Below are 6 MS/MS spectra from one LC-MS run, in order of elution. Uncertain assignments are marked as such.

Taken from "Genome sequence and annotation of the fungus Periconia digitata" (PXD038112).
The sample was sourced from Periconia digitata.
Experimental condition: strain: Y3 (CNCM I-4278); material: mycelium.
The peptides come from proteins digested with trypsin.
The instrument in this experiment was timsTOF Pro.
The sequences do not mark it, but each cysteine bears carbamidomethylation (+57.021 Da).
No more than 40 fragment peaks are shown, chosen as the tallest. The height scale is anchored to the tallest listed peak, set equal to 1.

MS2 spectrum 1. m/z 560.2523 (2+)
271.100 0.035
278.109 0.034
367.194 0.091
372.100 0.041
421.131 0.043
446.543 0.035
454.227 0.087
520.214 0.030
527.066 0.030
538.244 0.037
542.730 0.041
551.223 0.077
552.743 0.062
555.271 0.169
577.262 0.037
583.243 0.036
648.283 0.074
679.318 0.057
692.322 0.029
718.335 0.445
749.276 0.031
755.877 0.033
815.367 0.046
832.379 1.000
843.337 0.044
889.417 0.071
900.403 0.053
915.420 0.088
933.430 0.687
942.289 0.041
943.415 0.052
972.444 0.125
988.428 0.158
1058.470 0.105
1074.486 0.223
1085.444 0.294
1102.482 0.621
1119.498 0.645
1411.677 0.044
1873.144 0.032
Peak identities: y3 at 367.194, y4 at 454.227, y5 at 555.271, y6 at 718.335, y7 at 832.379, y8 at 933.430, y5-NH3 at 538.244, y8-H2O at 915.420, b5-H2O at 648.283, parent at 1119.498, internal-NY at 278.109
Best match: WTNYTSGYK (very strong)
PTMs: none | Cleavages seen: 6 of 8 | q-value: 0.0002 | Source protein: PH domain-containing protein (PDIGIT_LOCUS9744, A0A9W4UIK5) | Order not shown by the fragments: G7-K9

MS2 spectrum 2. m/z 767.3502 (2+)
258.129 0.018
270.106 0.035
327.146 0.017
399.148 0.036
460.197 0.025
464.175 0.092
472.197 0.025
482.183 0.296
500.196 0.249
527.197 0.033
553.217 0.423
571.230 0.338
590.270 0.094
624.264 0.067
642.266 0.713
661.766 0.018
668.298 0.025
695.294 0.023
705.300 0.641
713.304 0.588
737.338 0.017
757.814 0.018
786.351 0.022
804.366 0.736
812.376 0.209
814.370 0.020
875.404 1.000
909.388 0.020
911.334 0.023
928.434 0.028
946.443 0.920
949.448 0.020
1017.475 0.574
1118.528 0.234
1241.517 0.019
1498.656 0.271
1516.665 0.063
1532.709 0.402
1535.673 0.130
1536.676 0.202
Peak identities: y5 at 590.270, y6 at 705.300, y7 at 804.366, y8 at 875.404, y9 at 946.443, y10 at 1017.475, y11 at 1118.528, y7-H2O at 786.351, y9-H2O at 928.434, b3-NH3 at 270.106, b4-NH3 at 399.148, b5-NH3 at 500.196, b6-NH3 at 571.230, b7-NH3 at 642.266, b8-NH3 at 713.304, b9-NH3 at 812.376, b13-NH3 at 1241.517
Best match: QASETAAAVDDQAEK (very strong)
PTMs: none | Cleavages seen: 7 of 14 | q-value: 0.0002 | Source protein: PWWP domain-containing protein (PDIGIT_LOCUS2100, A0A9W4U6I9) | Order not shown by the fragments: Q1-E4, D11-K15

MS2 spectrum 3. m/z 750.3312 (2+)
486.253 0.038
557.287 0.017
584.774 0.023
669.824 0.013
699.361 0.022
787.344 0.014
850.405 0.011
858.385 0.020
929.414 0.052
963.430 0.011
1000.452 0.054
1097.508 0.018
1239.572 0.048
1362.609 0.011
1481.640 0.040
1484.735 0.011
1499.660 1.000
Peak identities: y7 at 963.430, y11 at 1362.609, parent at 1499.660
Best match: HGQVDNWDLMER (weak)

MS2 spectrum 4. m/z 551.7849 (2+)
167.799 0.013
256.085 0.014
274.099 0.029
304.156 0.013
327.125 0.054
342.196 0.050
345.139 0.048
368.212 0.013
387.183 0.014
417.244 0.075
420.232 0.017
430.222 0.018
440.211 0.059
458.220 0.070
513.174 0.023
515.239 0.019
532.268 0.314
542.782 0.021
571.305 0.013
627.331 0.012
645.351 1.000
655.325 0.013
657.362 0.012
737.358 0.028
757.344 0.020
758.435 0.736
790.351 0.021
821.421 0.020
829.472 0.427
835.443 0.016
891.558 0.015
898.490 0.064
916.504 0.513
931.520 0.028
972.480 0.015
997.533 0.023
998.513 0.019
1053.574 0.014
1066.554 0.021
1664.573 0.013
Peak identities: y2 at 304.156, y3 at 417.244, y4 at 532.268, y5 at 645.351, y6 at 758.435, y7 at 829.472, y8 at 916.504, b3 at 274.099, b4 at 345.139, b5 at 458.220, b6 at 571.305, y4-NH3 at 515.239, y8-H2O at 898.490, b4-H2O at 327.125, b5-H2O at 440.211, parent-H2O++ at 542.782
Best match: DASALLDIER (very strong)
PTMs: none | Cleavages seen: 7 of 9 | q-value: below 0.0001 | Source protein: Orc1-like AAA ATPase domain-containing protein (PDIGIT_LOCUS6845, A0A9W4UCQ2) | Order not shown by the fragments: D1-A2, E9-R10

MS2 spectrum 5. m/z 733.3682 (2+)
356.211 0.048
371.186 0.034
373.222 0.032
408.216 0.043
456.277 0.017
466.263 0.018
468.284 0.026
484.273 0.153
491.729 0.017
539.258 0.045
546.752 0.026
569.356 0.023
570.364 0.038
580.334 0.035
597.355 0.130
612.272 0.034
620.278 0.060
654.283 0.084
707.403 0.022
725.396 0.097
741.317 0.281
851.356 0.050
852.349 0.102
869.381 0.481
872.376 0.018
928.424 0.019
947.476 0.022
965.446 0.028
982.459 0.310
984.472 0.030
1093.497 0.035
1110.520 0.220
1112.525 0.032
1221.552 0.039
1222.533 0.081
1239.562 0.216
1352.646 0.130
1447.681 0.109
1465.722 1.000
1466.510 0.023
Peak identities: y3 at 408.216, y4 at 539.258, y5 at 654.283, y6 at 741.317, y7 at 869.381, y8 at 982.459, y8++ at 491.729, y9 at 1110.520, y10 at 1239.562, y10++ at 620.278, y11 at 1352.646, b3 at 356.211, b4 at 484.273, b5 at 597.355, y7-H2O at 851.356, y7-NH3 at 852.349, y8-NH3 at 965.446, y9-NH3 at 1093.497, y9-H2O++ at 546.752, y10-H2O at 1221.552, y10-NH3 at 1222.533, b4-H2O at 466.263, b5-NH3 at 580.334, b6-H2O at 707.403, a4 at 456.277, parent at 1465.722, internal-LEQ at 371.186
Best match: LLEQIQSDMFNK (very strong)
PTMs: none | Cleavages seen: 9 of 11 | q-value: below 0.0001 | Source protein: proline--tRNA ligase (PDIGIT_LOCUS1736, A0A9W4XHH2) | Order not shown by the fragments: F10-K12

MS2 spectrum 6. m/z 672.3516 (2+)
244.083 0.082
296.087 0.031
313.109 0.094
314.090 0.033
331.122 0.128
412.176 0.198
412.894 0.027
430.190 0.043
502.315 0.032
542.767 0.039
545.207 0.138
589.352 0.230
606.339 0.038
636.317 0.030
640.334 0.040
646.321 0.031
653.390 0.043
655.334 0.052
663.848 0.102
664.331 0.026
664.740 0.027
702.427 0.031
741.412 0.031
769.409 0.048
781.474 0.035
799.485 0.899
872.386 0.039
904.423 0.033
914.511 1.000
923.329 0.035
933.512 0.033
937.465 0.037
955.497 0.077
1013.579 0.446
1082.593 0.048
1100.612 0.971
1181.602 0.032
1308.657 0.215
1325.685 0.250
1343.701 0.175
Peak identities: y4 at 502.315, y5 at 589.352, y6 at 702.427, y7 at 799.485, y8 at 914.511, y9 at 1013.579, y10 at 1100.612, b3 at 331.122, b4 at 430.190, y7-H2O at 781.474, y10-H2O at 1082.593, b3-H2O at 313.109, b4-H2O at 412.176, parent at 1343.701
Best match: DQSVDPISLLEK (very strong)
PTMs: none | Cleavages seen: 7 of 11 | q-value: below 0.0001 | Source protein: 5-methyltetrahydropteroyltriglutamate--homocysteine S-methyltransferase (PDIGIT_LOCUS11456, A0A9W4XNT2) | Order not shown by the fragments: D1-Q2, L9-K12